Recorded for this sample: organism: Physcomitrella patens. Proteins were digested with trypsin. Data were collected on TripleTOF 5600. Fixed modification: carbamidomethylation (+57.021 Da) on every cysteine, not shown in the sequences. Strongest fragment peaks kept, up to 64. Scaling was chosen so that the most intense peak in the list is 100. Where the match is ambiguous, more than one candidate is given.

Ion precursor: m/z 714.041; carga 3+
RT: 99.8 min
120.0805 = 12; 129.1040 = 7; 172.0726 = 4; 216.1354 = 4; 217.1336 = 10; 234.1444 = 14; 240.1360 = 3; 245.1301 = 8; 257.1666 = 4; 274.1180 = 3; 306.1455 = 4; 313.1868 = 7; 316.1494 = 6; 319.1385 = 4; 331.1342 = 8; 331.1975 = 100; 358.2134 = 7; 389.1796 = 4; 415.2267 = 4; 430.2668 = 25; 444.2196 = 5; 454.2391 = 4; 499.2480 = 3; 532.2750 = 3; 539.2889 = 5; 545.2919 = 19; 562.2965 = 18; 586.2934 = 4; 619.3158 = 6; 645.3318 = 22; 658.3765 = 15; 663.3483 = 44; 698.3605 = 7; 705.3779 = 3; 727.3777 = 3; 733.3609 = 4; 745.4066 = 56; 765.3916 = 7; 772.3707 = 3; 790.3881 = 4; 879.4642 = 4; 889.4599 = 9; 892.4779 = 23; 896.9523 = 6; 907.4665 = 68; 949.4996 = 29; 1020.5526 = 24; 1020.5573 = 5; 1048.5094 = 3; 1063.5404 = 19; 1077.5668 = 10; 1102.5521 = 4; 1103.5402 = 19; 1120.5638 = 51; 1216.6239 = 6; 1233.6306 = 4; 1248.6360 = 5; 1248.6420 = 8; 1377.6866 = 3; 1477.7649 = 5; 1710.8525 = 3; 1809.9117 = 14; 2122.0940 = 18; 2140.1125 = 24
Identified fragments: 120.0805 b2-H2O++, 172.0726 int(GN), 216.1354 y2-H2O+, 217.1336 int(PF-CO), 234.1444 y2+, 240.1360 b2-NH3+, 245.1301 int(PF), 306.1455 int(TGF), 313.1868 y3-H2O+, 316.1494 int(SLD), 319.1385 int(NGF), 331.1975 y3+, 358.2134 b3+, 415.2267 b4+, 430.2668 y4+, 454.2391 b8++, 532.2750 y10++, 539.2889 b10++, 545.2919 y5+, 562.2965 b5+, 645.3318 b6-H2O+, 658.3765 y6+, 663.3483 b6+, 698.3605 b13++, 733.3609 b14-NH3++, 745.4066 y7+, 889.4599 b8-H2O+, 892.4779 y8+, 896.9523 b17-NH3++, 907.4665 b8+, 949.4996 y9+, 1020.5526 b9+, 1063.5404 y10+, 1077.5668 b10+, 1102.5521 y11-H2O+, 1103.5402 y11-NH3+, 1120.5638 y11+, 1216.6239 y12-NH3+, 1248.6360 b12+, 1377.6866 b13-H2O+, 1477.7649 y14+, 1710.8525 b16+, 1809.9117 b17+, 2140.1125 precursor+
Sequence: KQTGFTPFIGNGFSLDVPSK, secure
Modified residues: none
Bonds covered: 15 of 19
Measured neutral mass: 2139.101 Da
Residues whose order the peaks leave open: K1-T3, P7-F8, S19-K20